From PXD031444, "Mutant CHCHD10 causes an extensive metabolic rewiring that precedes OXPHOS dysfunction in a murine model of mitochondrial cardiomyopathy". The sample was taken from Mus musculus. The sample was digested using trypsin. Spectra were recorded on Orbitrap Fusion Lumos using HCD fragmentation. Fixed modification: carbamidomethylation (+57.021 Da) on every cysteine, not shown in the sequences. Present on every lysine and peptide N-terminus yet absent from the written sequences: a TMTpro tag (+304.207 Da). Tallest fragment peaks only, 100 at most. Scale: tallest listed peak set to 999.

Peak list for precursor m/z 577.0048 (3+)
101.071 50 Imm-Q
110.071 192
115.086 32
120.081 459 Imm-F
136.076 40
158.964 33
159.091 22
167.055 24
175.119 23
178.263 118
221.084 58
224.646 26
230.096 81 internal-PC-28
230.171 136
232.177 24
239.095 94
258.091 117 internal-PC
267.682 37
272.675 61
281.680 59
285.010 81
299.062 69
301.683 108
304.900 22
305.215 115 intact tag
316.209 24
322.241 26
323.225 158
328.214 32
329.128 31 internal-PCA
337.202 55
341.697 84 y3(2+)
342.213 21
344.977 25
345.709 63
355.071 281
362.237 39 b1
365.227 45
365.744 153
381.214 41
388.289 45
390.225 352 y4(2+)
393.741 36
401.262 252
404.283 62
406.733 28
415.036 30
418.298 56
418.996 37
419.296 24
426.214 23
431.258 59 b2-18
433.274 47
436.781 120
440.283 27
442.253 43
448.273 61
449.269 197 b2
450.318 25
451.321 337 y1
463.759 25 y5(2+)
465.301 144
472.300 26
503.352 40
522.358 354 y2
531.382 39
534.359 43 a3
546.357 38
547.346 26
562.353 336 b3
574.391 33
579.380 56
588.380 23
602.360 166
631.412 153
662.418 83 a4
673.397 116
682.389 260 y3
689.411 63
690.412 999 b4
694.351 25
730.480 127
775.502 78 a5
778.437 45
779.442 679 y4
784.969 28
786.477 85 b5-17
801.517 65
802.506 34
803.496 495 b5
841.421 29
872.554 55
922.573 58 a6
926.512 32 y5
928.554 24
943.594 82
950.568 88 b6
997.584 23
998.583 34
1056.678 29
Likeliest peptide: GSLQLFPCAK (near certain, 99%)
PTMs: only the fixed ones; Formula: C66[13C]14H131N15[15N]4O20S; Error: +2.1 ppm; Bonds covered: 9 of 9; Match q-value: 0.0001; Organism: Mus musculus; Residues the ladder does not order: none